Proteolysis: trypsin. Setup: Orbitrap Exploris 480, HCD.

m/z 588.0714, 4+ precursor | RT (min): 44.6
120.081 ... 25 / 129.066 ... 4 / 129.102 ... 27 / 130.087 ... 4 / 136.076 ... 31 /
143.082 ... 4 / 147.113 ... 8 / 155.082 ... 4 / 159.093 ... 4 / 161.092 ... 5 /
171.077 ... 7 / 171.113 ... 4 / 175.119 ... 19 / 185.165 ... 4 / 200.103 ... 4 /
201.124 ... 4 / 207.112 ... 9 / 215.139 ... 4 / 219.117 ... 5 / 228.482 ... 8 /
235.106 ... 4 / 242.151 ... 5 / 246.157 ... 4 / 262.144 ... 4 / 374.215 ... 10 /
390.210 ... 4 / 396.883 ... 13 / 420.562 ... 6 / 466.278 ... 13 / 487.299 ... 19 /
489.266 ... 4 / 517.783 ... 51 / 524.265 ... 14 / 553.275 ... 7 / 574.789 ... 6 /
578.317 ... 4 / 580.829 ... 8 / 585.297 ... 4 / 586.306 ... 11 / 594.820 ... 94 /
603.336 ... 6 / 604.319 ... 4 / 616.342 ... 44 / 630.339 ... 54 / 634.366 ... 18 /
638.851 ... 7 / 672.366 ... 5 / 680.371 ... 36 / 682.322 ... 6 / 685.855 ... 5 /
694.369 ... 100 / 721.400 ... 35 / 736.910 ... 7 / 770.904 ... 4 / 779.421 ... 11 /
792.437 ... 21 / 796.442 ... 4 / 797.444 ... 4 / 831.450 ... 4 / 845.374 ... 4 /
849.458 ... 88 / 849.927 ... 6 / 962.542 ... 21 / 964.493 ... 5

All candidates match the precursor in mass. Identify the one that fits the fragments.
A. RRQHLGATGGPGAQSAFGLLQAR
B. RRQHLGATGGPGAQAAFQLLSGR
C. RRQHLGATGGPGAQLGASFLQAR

Choice C (RRQHLGATGGPGAQLGASFLQAR).

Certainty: 99%
Assignments: 120.081 is immonium F | 129.066 is internal GA | 155.082 is internal GP | 171.113 is internal LG | 175.119 is y1+ | 200.103 is internal AQ | 207.112 is internal SF-CO | 235.106 is internal SF | 242.151 is internal QL | 246.157 is y2+ | 374.215 is y3+ | 396.883 is b12+++ | 420.562 is b13+++ | 487.299 is y4+ | 517.783 is b10++ | 586.306 is b12-NH3++ | 594.820 is b12++ | 630.339 is b13++ | 634.366 is y5+ | 685.855 is b14-NH3++ | 694.369 is b14++ | 721.400 is y6+ | 770.904 is b16-NH3++ | 779.421 is b16++ | 792.437 is y7+ | 831.450 is y8-H2O+ | 849.458 is y8+ | 962.542 is y9+